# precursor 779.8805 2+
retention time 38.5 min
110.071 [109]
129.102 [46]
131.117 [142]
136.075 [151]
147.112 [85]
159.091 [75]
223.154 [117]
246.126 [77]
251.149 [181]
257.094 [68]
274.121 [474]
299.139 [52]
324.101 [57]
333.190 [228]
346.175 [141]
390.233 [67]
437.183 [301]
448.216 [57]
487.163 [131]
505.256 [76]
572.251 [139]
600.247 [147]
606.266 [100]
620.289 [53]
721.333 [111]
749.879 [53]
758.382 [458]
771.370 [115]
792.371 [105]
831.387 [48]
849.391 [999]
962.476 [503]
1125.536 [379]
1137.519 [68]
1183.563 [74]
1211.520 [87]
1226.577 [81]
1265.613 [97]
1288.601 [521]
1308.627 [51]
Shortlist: {"HLK[Carbamyl]NTMETIDWK": 0.40}
Fragment annotation: 147.112 -> y1 +K, 333.190 -> y2 +W, 448.216 -> y3 +D, 1137.519 -> y9, 1308.627 -> y10 +K[Carbamyl], 251.149 -> b2 +HL, 1226.577 -> b10, 129.102 -> y1-H2O, 223.154 -> a2, 771.370 -> precursor-NH3++, 110.071 -> Imm-H, 159.091 -> Imm-W

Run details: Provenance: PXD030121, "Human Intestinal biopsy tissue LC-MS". Species: Homo sapiens. Recorded for this sample: material: colon biopsy tissue; clinical group: severe ulcerative colitis; treatment: none (no infliximab history). Protease used: trypsin. Note that the data were acquired on Orbitrap Exploris 480 with HCD fragmentation.